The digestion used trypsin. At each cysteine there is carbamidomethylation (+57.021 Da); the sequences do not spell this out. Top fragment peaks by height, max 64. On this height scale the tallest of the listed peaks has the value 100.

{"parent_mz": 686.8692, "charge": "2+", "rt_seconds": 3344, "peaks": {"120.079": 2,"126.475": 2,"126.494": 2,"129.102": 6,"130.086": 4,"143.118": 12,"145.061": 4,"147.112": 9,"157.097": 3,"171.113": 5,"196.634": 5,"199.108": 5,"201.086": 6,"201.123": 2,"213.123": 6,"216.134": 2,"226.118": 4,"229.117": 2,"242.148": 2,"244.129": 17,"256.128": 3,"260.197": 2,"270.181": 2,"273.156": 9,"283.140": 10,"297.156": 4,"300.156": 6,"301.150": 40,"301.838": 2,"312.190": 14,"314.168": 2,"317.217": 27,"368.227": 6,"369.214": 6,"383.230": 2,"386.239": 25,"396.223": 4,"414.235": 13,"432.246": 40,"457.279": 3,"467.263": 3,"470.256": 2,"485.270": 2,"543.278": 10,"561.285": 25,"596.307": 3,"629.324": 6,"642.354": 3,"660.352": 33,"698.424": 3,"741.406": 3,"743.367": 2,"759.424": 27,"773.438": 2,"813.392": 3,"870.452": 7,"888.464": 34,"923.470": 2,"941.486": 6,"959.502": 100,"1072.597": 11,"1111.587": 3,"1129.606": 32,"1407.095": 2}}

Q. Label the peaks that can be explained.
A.
ion	m/z
y1-H2O	129.102
y1-NH3	130.086
internal-GI-CO	143.118
b2	145.061
y1	147.112
internal-GV	157.097
internal-GI	171.113
internal-AE	201.086
internal-EV-CO	201.123
a3	216.134
b3-H2O	226.118
internal-EV	229.117
internal-GIA	242.148
b3	244.129
y2	260.197
internal-VGI	270.181
a4	273.156
b4-H2O	283.140
internal-AEV	300.156
b4	301.150
internal-IAE	314.168
y3	317.217
a5	386.239
b5-H2O	396.223
b5	414.235
y4	432.246
a6	457.279
b6-H2O	467.263
b6	485.270
y5-H2O	543.278
y5	561.285
b7-H2O	596.307
y6	660.352
y7-H2O	741.406
y7	759.424
y8-H2O	870.452
y8	888.464
b10	941.486
y9	959.502
y11-H2O	1111.587
y11	1129.606

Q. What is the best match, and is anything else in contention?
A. SGVGIAEVVEN[+0.9840]GLK
Estimated probability: 99%